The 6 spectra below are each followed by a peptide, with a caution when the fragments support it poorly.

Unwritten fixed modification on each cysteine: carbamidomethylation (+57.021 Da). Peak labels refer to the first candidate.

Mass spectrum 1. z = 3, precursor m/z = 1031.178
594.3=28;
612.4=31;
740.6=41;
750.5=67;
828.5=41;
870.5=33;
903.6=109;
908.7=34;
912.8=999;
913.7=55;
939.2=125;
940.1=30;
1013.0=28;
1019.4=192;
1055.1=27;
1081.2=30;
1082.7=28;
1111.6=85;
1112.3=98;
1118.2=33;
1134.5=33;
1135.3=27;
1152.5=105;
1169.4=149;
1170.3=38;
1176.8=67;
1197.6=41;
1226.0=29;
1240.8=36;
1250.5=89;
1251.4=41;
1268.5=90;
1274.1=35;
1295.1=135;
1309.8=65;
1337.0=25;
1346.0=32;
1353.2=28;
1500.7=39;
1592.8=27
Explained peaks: y6 612.4, y8 740.6, y16^2 750.5, y17^2 828.5, y19^2 912.8, y22^2 1019.4, y25^2 1111.6, y26^2 1169.4, y27^2 1226.0, b9 870.5, b14 1197.6, b15 1268.5, b18 1592.8, b26^2 1176.8, b30^2 1346.0, y20-H2O^2 939.2, b15-H2O 1250.5, b21-H2O^2 908.7, b25-H2O^2 1118.2, y19-H2O^2 or y30-H2O^3 903.6, b15-H2O isotope 1251.4
Candidate: AGS(ph)ATSSLDGGAAAAPARPSGPPPQVGAPLGTPK
Match probability: 30%
Alternative assignments: AGSATS(ph)SLDGGAAAAPARPSGPPPQVGAPLGTPK 25%; AGSAT(ph)SSLDGGAAAAPARPSGPPPQVGAPLGTPK 20%; AGSATSS(ph)LDGGAAAAPARPSGPPPQVGAPLGTPK 15%
The fragments leave the site open.

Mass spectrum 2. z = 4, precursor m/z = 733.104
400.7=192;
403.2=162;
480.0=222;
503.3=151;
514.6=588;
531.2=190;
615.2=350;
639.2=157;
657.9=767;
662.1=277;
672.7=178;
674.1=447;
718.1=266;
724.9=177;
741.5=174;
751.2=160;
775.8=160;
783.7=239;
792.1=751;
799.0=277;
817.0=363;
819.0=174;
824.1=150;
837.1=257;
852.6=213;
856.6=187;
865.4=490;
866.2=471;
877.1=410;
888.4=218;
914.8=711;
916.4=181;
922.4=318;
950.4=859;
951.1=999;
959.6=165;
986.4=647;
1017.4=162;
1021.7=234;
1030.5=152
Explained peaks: y14^2 792.1, y15^2 865.4, y16^2 922.4, y16^3 615.2, y17^2 950.4, y19^2 1021.7, y22^3 775.8, b4 403.2, b7 718.1, b9 888.4, b11 1030.5, b14^2 674.1, y18^3 or y12-H3PO4^2 657.9, b17^2 or y6-NH3 824.1, y18^2 or y9-H3PO4 986.4
Candidate: STLTDSLVAAAGIM(ox)AVEQAGDARLT(ph)DTR
Match probability: 45%
Alternative assignments: STLTDSLVAAAGIM(ox)AVEQAGDARLTDT(ph)R 45%
The fragments leave the site open.

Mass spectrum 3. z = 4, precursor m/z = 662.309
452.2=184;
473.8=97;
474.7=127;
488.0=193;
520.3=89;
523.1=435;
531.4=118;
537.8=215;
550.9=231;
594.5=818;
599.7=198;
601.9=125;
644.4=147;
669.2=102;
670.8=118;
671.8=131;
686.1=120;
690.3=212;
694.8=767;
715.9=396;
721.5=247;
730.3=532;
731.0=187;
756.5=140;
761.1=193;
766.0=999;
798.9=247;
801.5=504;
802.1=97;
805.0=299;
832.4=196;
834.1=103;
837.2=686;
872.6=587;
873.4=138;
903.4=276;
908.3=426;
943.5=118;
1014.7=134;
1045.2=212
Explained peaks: y14^2 694.8, y15^2 730.3, y16^2 766.0, y17^2 801.5, y18^2 837.2, y19^2 872.6, y20^2 908.3, y21^2 943.5, y23^2 1014.7, b5 520.3, b7 690.3, b8 761.1, b9 832.4, b10 903.4, b14^2 594.5, b17^2 715.9, b19^2 802.1, y10-H3PO4^2 473.8, y11-H3PO4^2 531.4, b12^2 or y10^2 523.1
Candidate: SFADVVAAAAAAAAAATGDRTSNS(ph)GAGSK
Match probability: 30%
Alternative assignments: SFADVVAAAAAAAAAATGDRTS(ph)NSGAGSK 25%; SFADVVAAAAAAAAAATGDRTSNSGAGS(ph)K 25%; SFADVVAAAAAAAAAATGDRT(ph)SNSGAGSK 15%
The fragments leave the site open.

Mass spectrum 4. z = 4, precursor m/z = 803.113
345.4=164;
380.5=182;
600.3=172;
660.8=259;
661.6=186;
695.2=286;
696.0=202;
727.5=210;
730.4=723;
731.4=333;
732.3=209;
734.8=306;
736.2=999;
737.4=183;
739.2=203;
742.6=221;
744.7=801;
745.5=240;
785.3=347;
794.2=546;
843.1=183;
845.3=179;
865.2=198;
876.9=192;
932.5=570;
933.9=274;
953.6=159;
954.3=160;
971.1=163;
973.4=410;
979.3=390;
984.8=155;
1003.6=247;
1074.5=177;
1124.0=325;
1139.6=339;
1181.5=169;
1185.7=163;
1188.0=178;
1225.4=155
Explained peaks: y10 932.5, y11 1003.6, y12 1074.5, b8^2 345.4, b22^2 954.3, b28^2 1139.6, b29^2 1188.0, b21-H3PO4^2 876.9, b23-H3PO4^2 933.9, b7-H2O or y7-NH3 600.3
Candidate: HVAAPAAAAPAS(ph)PTAAAADGTGGGGGAAPM(ox)AVDGAAQG
Match probability: 50%

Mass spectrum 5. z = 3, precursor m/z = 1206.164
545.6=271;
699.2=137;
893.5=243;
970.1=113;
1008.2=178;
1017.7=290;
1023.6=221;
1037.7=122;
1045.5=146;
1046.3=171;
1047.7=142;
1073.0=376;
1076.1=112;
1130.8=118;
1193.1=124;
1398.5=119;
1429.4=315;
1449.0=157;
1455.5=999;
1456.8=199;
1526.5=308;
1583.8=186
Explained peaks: y5 699.2, y11 1398.5, y12 1455.5, y13 1526.5, y19^2 970.1, b23^2 1017.7, b11-NH3 or b24^2 1046.3
Candidate: QTS(ph)PAPGSADAAAAAFLAAAAAAGAGPQDEDDM(ox)DM(ox)DR
Match probability: 45%
Alternative assignments: QTSPAPGS(ph)ADAAAAAFLAAAAAAGAGPQDEDDM(ox)DM(ox)DR 10%; QT(ph)SPAPGSADAAAAAFLAAAAAAGAGPQDEDDM(ox)DM(ox)DR 5%
The fragments leave the site open.

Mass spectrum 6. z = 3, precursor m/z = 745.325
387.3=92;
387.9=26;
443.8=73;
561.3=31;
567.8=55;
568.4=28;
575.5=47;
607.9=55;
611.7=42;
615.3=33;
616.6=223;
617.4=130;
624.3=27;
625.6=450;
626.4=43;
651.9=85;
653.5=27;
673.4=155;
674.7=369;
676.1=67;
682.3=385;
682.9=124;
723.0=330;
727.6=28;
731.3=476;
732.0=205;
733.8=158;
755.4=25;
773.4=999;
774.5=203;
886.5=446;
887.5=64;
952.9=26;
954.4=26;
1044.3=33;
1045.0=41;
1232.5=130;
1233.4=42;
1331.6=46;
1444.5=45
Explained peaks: y5 575.5, y7 773.4, y8 886.5, y8^2 443.8, y11^2 615.3, b5 624.3, b11^2 674.7, b12^2 731.3, y7-H2O 755.4, b10-NH3 1232.5, b10-H2O^2 616.6, b12-NH3 1444.5, b12-H3PO4^2 682.3, y7^2 or b6-H2O^2 387.3, b10^2 or b11-H3PO4^2 625.6, y7 isotope 774.5, y8 isotope 887.5, b10-NH3 isotope 1233.4
Candidate: QTS(ph)RAS(ph)VDDEVLPTDEIAK
Match probability: 55%
Alternative assignments: QT(ph)SRAS(ph)VDDEVLPTDEIAK 25%; QT(ph)S(ph)RASVDDEVLPTDEIAK 15%
The fragments leave the site open.

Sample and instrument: Cleaved with trypsin. The instrument was LTQ Orbitrap. Low-resolution MS/MS; allow 0.5 m/z on fragment masses.